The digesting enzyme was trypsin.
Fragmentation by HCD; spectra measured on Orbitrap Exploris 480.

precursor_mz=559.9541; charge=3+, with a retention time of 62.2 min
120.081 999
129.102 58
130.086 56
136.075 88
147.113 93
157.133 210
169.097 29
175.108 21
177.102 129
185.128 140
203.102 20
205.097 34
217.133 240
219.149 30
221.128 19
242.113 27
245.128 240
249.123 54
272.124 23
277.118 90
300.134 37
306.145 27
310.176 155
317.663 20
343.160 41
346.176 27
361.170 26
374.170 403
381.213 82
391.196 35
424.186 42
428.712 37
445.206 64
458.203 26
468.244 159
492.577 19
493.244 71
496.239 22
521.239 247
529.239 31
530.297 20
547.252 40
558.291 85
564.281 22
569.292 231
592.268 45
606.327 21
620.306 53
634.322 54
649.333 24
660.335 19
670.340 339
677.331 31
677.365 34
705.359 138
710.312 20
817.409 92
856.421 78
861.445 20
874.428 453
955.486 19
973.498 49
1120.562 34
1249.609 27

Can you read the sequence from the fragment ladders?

The precursor has m/z 559.9541 and charge 3+, which gives a neutral mass of 1676.840 Da.

We read the y series from the C-terminus, starting from water plus a proton (19.018):
y1 147.113: +128.095 = K
y2 310.176: +163.063 = Y
y3 381.213: +71.037 = A
y4 468.244: +87.031 = S
y5 569.292: +101.048 = T
y6 670.340: +101.048 = T
y7 817.409: +147.069 = F
y8 874.428: +57.019 = G
y9 973.498: +99.070 = V
y10 1120.562: +147.064 = F
y11 1249.609: +129.047 = E
What remains between the final y ion and the whole peptide (MH+)? 428.24 = a gap of unknown composition

b-ion series, N-terminus onward, starting at 1.007 (a proton):
b2 185.128: +184.121 = maybe A + L/I; order not shown
b 558.291: +373.163 = a gap of unknown composition
b 705.359: +147.068 = F
b 861.445: +156.086 = maybe R, or G + V; order not shown

b 185.128 plus y 1249.609 differs from the neutral mass plus two protons by 244.12 = maybe F + P, or L/I + M; order not shown

From these steps alone: [gap 184.121][gap 244.12]EFVGFTTSAYK.

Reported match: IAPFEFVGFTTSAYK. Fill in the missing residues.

Gap 184.121 -> IA (184.121)
Gap 244.12 -> PF (244.121)
The peptide's calculated mass is 1676.845 Da.

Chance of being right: 99%
Labelled peaks: 120.081 [immonium F] | 129.102 [y1-H2O+] | 130.086 [y1-NH3+] | 136.075 [immonium Y] | 147.113 [y1+] | 157.133 [a2+] | 169.097 [int(AP)] | 175.108 [int(TT-CO)] | 177.102 [int(GF-CO)] | 185.128 [b2+] | 203.102 [int(TT)] | 205.097 [int(GF)] | 217.133 [int(PF-CO)] | 221.128 [int(FT-CO)] | 245.128 [int(PF)] | 249.123 [int(FT)] | 277.118 [int(FE)] | 306.145 [int(GFT)] | 310.176 [y2+] | 361.170 [int(TTSA)] | 374.170 [int(PFE)] | 381.213 [y3+] | 424.186 [int(FEF)] | 428.712 [y8-H2O++] | 445.206 [int(APFE)] | 468.244 [y4+] | 521.239 [int(PFEF)] | 530.297 [a5+] | 558.291 [b5+] | 569.292 [y5+] | 620.306 [int(PFEFV)] | 670.340 [y6+] | 677.331 [int(PFEFVG)] | 677.365 [a6+] | 705.359 [b6+] | 817.409 [y7+] | 856.421 [y8-H2O+] | 861.445 [b8+] | 874.428 [y8+] | 955.486 [y9-H2O+] | 973.498 [y9+] | 1120.562 [y10+] | 1249.609 [y11+]